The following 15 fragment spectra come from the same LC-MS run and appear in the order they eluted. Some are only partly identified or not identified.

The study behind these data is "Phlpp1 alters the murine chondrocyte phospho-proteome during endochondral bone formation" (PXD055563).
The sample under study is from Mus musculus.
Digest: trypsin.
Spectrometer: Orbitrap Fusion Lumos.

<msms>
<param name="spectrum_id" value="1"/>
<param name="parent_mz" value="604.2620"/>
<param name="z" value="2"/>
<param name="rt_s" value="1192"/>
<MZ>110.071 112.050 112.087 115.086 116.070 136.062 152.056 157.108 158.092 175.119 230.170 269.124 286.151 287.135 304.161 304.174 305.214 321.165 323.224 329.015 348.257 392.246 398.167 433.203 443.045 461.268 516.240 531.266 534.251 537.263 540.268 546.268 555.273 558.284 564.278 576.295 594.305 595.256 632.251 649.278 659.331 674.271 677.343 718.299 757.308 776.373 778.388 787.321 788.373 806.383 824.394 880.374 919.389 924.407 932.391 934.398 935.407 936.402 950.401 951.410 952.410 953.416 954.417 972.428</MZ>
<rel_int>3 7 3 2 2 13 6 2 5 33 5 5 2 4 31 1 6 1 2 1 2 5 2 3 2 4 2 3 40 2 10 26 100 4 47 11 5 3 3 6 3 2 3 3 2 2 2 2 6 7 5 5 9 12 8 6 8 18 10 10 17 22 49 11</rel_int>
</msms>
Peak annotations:
y1 175.12
y2 304.16
y3 433.20
y4 534.25
y5 649.28
b1 392.25
b3 674.27
y1-18 157.11
y1-17 158.09
y2-18 286.15
y2-17 287.14
y4-18 516.24
y5-17 632.25
y6-98 718.30
b2-98 461.27
b3-98 576.30
b4-98 677.34
b4-18 757.31
b5-98 806.38
prec-98(2+) 555.27
prec-18(2+) 595.26
imm(R-17) 112.09
intact tag 305.21
Candidate: [+304.2071]-SS[+79.9663]DTEER - near certain
Bond coverage: 6 of 6
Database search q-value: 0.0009
Organism: Mus musculus
Residues whose order the peaks leave open: none

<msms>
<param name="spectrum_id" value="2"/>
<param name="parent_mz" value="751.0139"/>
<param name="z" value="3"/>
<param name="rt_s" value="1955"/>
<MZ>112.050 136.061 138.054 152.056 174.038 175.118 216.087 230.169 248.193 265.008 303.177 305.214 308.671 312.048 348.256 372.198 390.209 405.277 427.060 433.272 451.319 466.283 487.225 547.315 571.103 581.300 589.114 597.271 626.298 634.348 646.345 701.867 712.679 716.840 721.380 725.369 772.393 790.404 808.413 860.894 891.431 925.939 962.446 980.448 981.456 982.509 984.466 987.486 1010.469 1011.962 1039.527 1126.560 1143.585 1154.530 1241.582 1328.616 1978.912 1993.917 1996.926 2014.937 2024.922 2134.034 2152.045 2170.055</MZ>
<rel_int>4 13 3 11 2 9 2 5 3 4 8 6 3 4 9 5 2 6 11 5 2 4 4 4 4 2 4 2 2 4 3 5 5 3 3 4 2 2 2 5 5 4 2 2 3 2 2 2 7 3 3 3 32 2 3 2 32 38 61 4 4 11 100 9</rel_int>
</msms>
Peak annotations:
y1 175.12
y2 303.18
b1 433.27
b2 547.32
b3 634.35
b4 721.38
b5 808.41
b7 1010.47
b9 1154.53
b15(2+) 891.43
y3-98 372.20
y4-98 487.23
y11-98 1143.59
y14-98(2+) 716.84
y17-98(2+) 860.89
b5-18 790.40
b16-98(2+) 925.94
a1 405.28
intact tag 305.21
Candidate: [+304.2071]-QNSSSSDSGGSIVRDS[+79.9663]QR - very likely; [+304.2071]-QNSSSSDSGGS[+79.9663]IVRDSQR - long shot
Bond coverage: 10 of 17
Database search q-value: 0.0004
Organism: Mus musculus
Residues whose order the peaks leave open: S6-D7, S8-G9, G10-D15

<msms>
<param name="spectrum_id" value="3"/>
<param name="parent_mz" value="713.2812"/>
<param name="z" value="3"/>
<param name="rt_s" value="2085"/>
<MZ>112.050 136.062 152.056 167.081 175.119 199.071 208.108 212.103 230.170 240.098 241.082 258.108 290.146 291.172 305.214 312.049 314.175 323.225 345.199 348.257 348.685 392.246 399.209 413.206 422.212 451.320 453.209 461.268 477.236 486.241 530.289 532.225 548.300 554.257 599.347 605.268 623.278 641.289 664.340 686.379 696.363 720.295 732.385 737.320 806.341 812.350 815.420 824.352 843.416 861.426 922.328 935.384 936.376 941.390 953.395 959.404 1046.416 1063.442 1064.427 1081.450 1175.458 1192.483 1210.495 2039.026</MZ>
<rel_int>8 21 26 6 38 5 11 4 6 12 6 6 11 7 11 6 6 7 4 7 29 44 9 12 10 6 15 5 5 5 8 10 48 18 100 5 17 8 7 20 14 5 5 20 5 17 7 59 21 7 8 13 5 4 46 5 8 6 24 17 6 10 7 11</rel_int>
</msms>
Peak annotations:
y1 175.12
y2 290.15
y3 453.21
y4 554.26
y7 922.33
b1 392.25
b6 959.40
y5-98 623.28
y6-98 737.32
y7-98 824.35
y8-98 953.40
y9-98 1081.45
y10-98 1210.50
b2-18 461.27
b3-98 548.30
b5-98 732.39
b5-18 812.35
b6-98 861.43
b6-18 941.39
EQ-18 internal 240.10
EQ internal 258.11
intact tag 305.21
Candidate: [+304.2071]-SSS[+79.9663]PSEQESNS[+79.9663]TYDR - likely; [+304.2071]-SS[+79.9663]SPSEQESNS[+79.9663]TYDR - long shot; [+304.2071]-SSS[+79.9663]PSEQES[+79.9663]NSTYDR - long shot
Organism: Mus musculus

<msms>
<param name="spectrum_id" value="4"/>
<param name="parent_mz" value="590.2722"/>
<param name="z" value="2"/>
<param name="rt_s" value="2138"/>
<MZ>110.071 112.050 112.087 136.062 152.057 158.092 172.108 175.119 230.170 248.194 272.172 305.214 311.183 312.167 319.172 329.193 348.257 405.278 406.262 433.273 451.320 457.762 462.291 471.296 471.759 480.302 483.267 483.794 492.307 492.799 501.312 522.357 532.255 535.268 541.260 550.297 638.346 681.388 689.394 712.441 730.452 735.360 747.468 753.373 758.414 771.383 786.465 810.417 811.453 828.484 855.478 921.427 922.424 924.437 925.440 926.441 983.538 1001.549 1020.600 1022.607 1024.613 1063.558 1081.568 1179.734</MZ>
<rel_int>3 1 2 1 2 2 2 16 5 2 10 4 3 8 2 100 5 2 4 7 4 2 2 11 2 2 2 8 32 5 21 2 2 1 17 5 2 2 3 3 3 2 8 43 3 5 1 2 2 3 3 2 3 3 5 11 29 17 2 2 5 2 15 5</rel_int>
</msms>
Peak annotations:
y1 175.12
y3 329.19
b1 406.26
y1-17 158.09
y3-18 311.18
y3-17 312.17
b3-98 638.35
b4-98 753.37
imm(R-17) 112.09
intact tag 305.21
Candidate: [+304.2071]-TYS[+79.9663]DPGR - very likely
Bond coverage: 3 of 6
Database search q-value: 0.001
Organism: Mus musculus
Residues whose order the peaks leave open: Y2-D4, P5-G6

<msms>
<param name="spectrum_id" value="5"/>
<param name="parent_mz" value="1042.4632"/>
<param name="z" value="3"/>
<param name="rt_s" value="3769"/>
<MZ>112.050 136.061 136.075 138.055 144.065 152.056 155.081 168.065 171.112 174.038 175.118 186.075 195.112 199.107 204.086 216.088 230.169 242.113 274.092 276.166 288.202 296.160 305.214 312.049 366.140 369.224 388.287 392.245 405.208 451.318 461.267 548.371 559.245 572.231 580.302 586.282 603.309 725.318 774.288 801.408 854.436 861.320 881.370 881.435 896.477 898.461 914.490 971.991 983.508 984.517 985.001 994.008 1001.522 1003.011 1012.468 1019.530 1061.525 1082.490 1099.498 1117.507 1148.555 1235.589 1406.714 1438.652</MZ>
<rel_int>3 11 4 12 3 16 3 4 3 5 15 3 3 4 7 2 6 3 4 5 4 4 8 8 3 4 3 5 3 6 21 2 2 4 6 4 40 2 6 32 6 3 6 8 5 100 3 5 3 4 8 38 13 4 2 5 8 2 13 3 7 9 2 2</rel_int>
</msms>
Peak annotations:
y1 175.12
y3 405.21
y5 603.31
y7 801.41
y8 898.46
y9 1061.53
y10 1148.56
y11 1235.59
b1 392.25
b2 559.25
b8 1117.51
y5-17 586.28
y8-17 881.44
b2-98 461.27
b4-18 725.32
b7-18 1012.47
b8-98 1019.53
b8-18 1099.50
PG internal 155.08
PT-28 internal 171.11
PP internal 195.11
PT internal 199.11
SPG internal 242.11
PPT internal 296.16
imm(Y) 136.08
intact tag 305.21
Candidate: [+304.2071]-SS[+79.9663]PSSSLSPGSGGTDSDSSYPPTPTTER - very likely
Bond coverage: 11 of 27
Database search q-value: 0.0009
Organism: Mus musculus
Residues whose order the peaks leave open: P3-S8, P9-D17, P22-T23, P24-T25, T26-E27

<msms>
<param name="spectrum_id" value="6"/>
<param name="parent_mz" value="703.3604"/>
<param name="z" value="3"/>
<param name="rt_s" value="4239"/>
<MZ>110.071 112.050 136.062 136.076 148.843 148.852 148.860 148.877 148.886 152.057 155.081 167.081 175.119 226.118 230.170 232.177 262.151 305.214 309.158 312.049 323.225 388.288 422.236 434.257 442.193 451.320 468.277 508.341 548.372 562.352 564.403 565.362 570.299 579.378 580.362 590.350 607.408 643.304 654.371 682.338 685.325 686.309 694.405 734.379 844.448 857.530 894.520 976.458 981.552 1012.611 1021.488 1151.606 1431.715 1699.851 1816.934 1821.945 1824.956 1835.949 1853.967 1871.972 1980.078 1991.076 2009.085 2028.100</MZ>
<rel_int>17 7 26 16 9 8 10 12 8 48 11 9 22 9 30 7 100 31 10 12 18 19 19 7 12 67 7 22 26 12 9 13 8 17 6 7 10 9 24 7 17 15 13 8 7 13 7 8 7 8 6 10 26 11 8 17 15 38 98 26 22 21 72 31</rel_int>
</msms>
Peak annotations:
y1 451.32
y2 579.38
y3 694.41
y5 894.52
y6 981.55
b1 434.26
y2-17 562.35
b5-98(2+) 422.24
b10-98 1431.72
intact tag 305.21
Candidate: [+304.2071]-ERPSS[+79.9663]WSSLDQK[+304.2071] - toss-up; [+304.2071]-ERPS[+79.9663]SWSSLDQK[+304.2071] - toss-up
Organism: Mus musculus

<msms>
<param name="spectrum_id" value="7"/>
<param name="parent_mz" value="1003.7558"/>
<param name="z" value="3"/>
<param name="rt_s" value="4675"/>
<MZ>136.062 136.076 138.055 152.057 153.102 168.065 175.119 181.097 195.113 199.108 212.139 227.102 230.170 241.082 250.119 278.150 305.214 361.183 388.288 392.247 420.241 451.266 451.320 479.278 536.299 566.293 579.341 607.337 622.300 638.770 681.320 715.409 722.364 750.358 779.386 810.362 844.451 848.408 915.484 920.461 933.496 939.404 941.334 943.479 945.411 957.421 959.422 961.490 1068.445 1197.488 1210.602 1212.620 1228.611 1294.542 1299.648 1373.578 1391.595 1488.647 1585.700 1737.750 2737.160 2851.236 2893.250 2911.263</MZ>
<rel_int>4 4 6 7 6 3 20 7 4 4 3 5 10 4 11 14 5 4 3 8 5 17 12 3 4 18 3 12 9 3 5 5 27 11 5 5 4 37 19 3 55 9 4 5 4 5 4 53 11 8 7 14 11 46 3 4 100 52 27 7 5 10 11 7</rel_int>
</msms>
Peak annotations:
y1 175.12
y3 451.27
y4 566.29
y5 681.32
y6 810.36
y7 939.40
y8 1068.45
y9 1197.49
y10 1294.54
y11 1391.60
y12 1488.65
y13 1585.70
b1 392.25
b2 479.28
b3 536.30
b4 607.34
b5 722.36
b6 779.39
y10-18(2+) 638.77
y11-18 1373.58
b7-98 848.41
b8-98 961.49
b23-98 2737.16
a4 579.34
PP internal 195.11
PE-28 internal 199.11
PE internal 227.10
imm(Y) 136.08
intact tag 305.21
Candidate: [+304.2071]-SSGADGS[+79.9663]LPST[+79.9663]PPPPEEEEDDLYR - likely; [+304.2071]-SSGADGS[+79.9663]LPS[+79.9663]TPPPPEEEEDDLYR - long shot
Organism: Mus musculus

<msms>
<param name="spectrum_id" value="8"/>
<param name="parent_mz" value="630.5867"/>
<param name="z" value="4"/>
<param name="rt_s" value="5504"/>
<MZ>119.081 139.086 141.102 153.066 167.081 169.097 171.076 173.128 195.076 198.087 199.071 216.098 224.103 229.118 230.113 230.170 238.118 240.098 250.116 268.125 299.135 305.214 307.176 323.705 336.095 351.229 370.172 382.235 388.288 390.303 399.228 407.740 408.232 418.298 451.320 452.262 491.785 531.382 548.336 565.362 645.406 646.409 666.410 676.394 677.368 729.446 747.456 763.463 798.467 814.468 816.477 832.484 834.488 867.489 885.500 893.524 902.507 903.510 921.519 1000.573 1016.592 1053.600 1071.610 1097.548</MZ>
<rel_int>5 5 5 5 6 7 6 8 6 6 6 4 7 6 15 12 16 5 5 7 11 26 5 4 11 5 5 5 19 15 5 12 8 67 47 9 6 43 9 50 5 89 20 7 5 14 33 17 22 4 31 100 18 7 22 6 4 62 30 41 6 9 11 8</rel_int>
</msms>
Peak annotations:
y1 451.32
y2 565.36
y3 666.41
y4 763.46
y4(2+) 382.24
b1 418.30
b2 531.38
b3 646.41
b4 747.46
b5 834.49
b6 921.52
y2-17 548.34
y5-98 832.48
y6-98(2+) 452.26
y7-98 1000.57
y8-98 1071.61
b4-18 729.45
b5-18 816.48
b6-18 903.51
b7-18 1016.59
a1 390.30
a6 893.52
AP-28 internal 141.10
AP internal 169.10
QS-18 internal 198.09
QS internal 216.10
LD internal 229.12
TQ internal 230.11
PAS[+79.9663] internal 336.10
intact tag 305.21
Candidate: [+304.2071]-ILDTSSLTQSAPAS[+79.9663]PTNK[+304.2071] - near certain
Bond coverage: 10 of 17
Organism: Mus musculus
Residues whose order the peaks leave open: L7-S14

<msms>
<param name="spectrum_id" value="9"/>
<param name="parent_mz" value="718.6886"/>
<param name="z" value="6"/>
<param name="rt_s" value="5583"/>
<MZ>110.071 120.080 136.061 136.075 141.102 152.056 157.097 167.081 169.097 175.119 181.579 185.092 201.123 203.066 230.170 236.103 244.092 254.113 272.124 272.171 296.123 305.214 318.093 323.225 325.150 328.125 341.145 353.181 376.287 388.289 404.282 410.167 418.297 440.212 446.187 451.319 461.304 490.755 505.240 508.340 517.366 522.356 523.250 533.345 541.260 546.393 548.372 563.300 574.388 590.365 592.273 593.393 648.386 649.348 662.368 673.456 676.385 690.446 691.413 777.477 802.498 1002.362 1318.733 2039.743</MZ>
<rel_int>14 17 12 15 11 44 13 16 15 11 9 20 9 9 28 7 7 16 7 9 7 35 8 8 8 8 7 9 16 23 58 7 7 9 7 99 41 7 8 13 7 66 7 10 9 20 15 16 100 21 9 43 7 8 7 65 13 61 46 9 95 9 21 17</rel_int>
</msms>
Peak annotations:
y1 451.32
y2 522.36
y3 593.39
y4 690.45
y5 777.48
b1 404.28
b2 461.30
b3 574.39
b4 673.46
b5 802.50
a1 376.29
a3 546.39
AP-28 internal 141.10
PS-28 internal 157.10
PS-18 internal 167.08
AP internal 169.10
PS internal 185.09
SI internal 201.12
DS internal 203.07
PSS-18 internal 254.11
PSS internal 272.12
DSD internal 318.09
PPSA internal 353.18
PPSAS internal 440.21
PSSSS internal 446.19
PPSAST internal 541.26
intact tag 305.21
Candidate: [+304.2071]-VGIVEPS[+79.9663]SATSGDSDDAAPSSSSILSSTPPSASTSPAAK[+304.2071] - long shot; [+304.2071]-VGIVEPSSATSGDSDDAAPSSSSILSST[+79.9663]PPSASTSPAAK[+304.2071] - long shot; [+304.2071]-VGIVEPSS[+79.9663]ATSGDSDDAAPSSSSILSSTPPSASTSPAAK[+304.2071] - long shot; [+304.2071]-VGIVEPSSATSGDSDDAAPSSSSILSSTPPSAS[+79.9663]TSPAAK[+304.2071] - long shot

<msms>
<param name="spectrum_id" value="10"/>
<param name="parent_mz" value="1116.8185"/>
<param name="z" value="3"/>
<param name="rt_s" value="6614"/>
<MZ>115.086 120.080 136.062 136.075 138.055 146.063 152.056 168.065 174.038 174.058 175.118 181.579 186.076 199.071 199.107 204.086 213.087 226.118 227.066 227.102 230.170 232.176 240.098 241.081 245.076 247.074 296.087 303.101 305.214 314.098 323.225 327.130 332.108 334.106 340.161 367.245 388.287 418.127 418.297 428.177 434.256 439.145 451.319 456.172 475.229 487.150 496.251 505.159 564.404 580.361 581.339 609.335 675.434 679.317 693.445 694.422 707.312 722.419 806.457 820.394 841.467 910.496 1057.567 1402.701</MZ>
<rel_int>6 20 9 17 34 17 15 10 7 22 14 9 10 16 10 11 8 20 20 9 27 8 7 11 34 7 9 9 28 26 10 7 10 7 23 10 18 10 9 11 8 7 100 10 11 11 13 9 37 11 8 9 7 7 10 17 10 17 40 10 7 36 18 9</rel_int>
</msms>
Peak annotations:
y1 451.32
y2 564.40
y3 693.45
y5 910.50
y6 1057.57
b1 174.06
b2 303.10
b3 418.13
b4 505.16
y3-18 675.43
b4-18 487.15
a1 146.06
EDS-18 internal 314.10
EDS internal 332.11
DSM internal 334.11
PQN internal 340.16
PLR internal 367.25
imm(F) 120.08
imm(Y) 136.08
intact tag 305.21
Candidate: [+42.0106]-MEDSMDMNM[+15.9949]S[+79.9663]PLRPQNYLFGC[+57.0215]ELK[+304.2071] - long shot; [+42.0106]-MEDSMDM[+15.9949]NMS[+79.9663]PLRPQNYLFGC[+57.0215]ELK[+304.2071] - long shot; [+42.0106]-MEDSM[+15.9949]DMNMS[+79.9663]PLRPQNYLFGC[+57.0215]ELK[+304.2071] - long shot
Organism: Mus musculus

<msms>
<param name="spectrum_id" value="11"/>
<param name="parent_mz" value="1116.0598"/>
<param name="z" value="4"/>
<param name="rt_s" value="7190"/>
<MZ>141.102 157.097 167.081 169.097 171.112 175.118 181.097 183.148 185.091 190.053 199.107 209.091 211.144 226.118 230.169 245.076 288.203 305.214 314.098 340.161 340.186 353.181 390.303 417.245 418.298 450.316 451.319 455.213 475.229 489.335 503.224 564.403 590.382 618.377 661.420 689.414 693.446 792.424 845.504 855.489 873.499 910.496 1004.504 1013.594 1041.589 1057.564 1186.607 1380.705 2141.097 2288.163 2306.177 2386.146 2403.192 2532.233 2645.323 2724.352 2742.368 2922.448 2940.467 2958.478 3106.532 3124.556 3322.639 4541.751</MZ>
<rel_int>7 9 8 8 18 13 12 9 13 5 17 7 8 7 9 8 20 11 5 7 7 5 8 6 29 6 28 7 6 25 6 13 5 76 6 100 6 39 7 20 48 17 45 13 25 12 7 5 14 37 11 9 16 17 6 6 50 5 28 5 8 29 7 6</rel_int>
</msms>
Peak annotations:
y1 175.12
y2 288.20
y3 417.25
y6 792.42
y8 1004.50
y21 2386.15
b1 418.30
b2 489.34
b3 618.38
b4 689.41
b6 873.50
b8 1041.59
y10-98 1186.61
y20-98 2141.10
y21-98 2288.16
y22-98 2403.19
y23-98 2532.23
y24-98 2645.32
y25-98 2742.37
y27-98 2940.47
y29-98 3124.56
y31-98 3322.64
b6-18 855.49
a1 390.30
a3 590.38
a4 661.42
a6 845.50
a8 1013.59
AP-28 internal 141.10
PS-28 internal 157.10
PS-18 internal 167.08
AP internal 169.10
GL internal 171.11
PT-18 internal 181.10
PL-28 internal 183.15
PS internal 185.09
PT internal 199.11
PL internal 211.14
ED internal 245.08
PLE internal 340.19
APSP internal 353.18
PLED internal 455.21
intact tag 305.21
Candidate: [+304.2071]-LAEAPSPAPTPSPTPLEDFGLQTSASPGRLS[+79.9663]PDFVEELR - very likely; [+304.2071]-LAEAPSPAPTPSPTPLEDFGLQTSAS[+79.9663]PGRLSPDFVEELR - long shot
Bond coverage: 12 of 38
Residues whose order the peaks leave open: P5-S6, P7-A8, P9-D18, F19-S31, P32-D33, F34-E36

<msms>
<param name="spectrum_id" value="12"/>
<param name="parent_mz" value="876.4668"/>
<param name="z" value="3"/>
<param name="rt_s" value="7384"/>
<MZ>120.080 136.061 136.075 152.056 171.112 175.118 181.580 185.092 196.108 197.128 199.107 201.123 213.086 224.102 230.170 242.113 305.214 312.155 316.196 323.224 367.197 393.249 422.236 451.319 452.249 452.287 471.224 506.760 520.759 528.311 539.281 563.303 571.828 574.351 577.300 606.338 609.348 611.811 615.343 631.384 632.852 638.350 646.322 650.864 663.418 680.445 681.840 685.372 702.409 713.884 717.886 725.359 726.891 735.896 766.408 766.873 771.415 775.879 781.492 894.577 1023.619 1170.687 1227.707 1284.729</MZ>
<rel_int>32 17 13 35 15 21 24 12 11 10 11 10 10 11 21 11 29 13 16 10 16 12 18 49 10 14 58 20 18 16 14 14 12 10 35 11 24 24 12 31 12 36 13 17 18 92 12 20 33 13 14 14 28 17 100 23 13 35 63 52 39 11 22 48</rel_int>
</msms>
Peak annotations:
y1 175.12
y6 680.45
y7 781.49
y8 894.58
y9 1023.62
y10 1170.69
y11 1227.71
y12 1284.73
b1 452.25
b2 539.28
b3 638.35
b4 766.41
y6-17 663.42
b3-64 574.35
b4-64 702.41
PPVV internal 393.25
imm(F) 120.08
intact tag 305.21
Candidate: [+304.2071]-M[+15.9949]SVQPTVS[+79.9663]LGGFEITPPVVLR - toss-up; [+304.2071]-M[+15.9949]SVQPT[+79.9663]VSLGGFEITPPVVLR - toss-up
Organism: Mus musculus

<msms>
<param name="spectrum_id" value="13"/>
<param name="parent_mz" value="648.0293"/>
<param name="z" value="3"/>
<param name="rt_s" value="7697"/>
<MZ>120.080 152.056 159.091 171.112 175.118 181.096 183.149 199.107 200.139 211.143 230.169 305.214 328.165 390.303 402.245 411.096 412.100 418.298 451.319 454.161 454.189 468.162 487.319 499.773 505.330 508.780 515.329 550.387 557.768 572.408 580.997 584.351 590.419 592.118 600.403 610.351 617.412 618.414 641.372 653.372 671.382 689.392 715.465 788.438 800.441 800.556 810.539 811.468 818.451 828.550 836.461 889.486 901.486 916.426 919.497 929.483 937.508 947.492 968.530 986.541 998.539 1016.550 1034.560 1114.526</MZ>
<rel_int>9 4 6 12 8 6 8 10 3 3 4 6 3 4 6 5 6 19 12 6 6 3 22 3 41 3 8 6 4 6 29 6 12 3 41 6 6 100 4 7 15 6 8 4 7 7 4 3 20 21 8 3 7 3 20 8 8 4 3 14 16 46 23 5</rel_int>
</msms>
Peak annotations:
y1 175.12
y3 402.25
y4 515.33
y7 916.43
y9 1114.53
y9(2+) 557.77
b1 418.30
b2 505.33
b3 618.41
b4 715.47
b5 828.55
y5-98 584.35
y6-98 671.38
y7-98 818.45
y8-98 919.50
y9-98 1016.55
y9-98(2+) 508.78
b2-18 487.32
b3-18 600.40
b5-18 810.54
a1 390.30
a3 590.42
a5 800.56
PT-28 internal 171.11
PT-18 internal 181.10
LP-28 internal 183.15
PT internal 199.11
LP internal 211.14
imm(F) 120.08
intact tag 305.21
Candidate: [+304.2071]-ISLPLPTFSS[+79.9663]LNLR - very likely; [+304.2071]-ISLPLPTFS[+79.9663]SLNLR - long shot
Bond coverage: 9 of 13
Organism: Mus musculus
Residues whose order the peaks leave open: P6-T7, F8-S10, N12-L13

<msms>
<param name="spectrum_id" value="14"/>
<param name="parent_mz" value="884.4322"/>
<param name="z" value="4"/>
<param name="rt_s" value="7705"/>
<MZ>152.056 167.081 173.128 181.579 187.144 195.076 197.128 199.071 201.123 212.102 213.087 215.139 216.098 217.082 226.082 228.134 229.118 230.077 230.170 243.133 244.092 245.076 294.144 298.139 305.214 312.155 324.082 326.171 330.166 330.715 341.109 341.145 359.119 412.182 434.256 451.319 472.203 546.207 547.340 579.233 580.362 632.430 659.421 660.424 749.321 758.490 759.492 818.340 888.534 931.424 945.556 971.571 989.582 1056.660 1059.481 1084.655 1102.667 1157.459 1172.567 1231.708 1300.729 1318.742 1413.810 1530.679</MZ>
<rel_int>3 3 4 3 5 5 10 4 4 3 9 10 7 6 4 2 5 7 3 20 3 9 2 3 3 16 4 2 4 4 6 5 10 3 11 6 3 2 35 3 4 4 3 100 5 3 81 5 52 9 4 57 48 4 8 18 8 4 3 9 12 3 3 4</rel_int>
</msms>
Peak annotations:
b1 434.26
b2 547.34
b3 660.42
b4 759.49
b5 888.53
b6 989.58
b7 1102.67
b8 1231.71
b9 1318.74
y2-18 243.13
y4-18 472.20
b6-18 971.57
b7-18 1084.66
b9-18 1300.73
b10-18 1413.81
a3 632.43
SL-28 internal 173.13
TL-28 internal 187.14
TL-18 internal 197.13
ES-18 internal 199.07
SL internal 201.12
PN internal 212.10
TL internal 215.14
NE-28 internal 216.10
ES internal 217.08
NE-18 internal 226.08
LN internal 228.13
VE internal 229.12
ND internal 230.08
NE internal 244.09
DE internal 245.08
VET-18 internal 312.16
VET internal 330.17
END-18 internal 341.11
PNE internal 341.15
END internal 359.12
PNEA internal 412.18
intact tag 305.21
Candidate: [+304.2071]-ELLVETLESLNT[+79.9663]PNEAEAHSIQLENDEI - toss-up; [+304.2071]-ELLVETLESLNTPNEAEAHS[+79.9663]IQLENDEI - long shot
Organism: Mus musculus

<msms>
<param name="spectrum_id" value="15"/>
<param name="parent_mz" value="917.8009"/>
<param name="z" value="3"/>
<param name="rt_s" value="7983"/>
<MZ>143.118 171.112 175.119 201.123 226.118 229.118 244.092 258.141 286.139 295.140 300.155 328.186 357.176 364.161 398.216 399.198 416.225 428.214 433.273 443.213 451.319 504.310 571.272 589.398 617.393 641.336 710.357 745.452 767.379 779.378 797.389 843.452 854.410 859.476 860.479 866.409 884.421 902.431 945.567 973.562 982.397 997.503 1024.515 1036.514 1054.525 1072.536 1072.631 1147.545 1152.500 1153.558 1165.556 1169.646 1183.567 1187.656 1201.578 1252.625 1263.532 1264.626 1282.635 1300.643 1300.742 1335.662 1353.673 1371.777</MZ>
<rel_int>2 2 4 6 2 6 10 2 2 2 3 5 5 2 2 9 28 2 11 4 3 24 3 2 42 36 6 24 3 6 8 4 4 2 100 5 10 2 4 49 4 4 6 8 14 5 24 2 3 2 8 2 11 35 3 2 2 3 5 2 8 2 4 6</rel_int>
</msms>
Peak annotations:
y1 175.12
y4 416.23
y6 641.34
y9 982.40
y11 1152.50
b1 433.27
b2 504.31
b3 617.39
b4 745.45
b5 860.48
b6 973.56
b7 1072.63
b8 1187.66
b9 1300.74
b10 1371.78
y4-18 398.22
y4-17 399.20
y7-98 710.36
y8-98 797.39
y9-98 884.42
y10-98 997.50
y11-98 1054.53
y12-98 1183.57
y12-18 1263.53
y13-98 1282.64
y14-98 1353.67
b5-17 843.45
b8-18 1169.65
a3 589.40
a6 945.57
AV-28 internal 143.12
AV internal 171.11
LS internal 201.12
PQ internal 226.12
DL internal 229.12
QD internal 244.09
VEG internal 286.14
DLA internal 300.16
DLV internal 328.19
LQD internal 357.18
ALQD internal 428.21
DLVD internal 443.21
Candidate: [+304.2071]-QALQDLVDLAVEGLSSS[+79.9663]PQPGSR - very likely
Bond coverage: 15 of 22
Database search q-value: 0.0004
Organism: Mus musculus
Residues whose order the peaks leave open: V11-E12, G13-L14, S15-S17, P18-Q19, P20-S22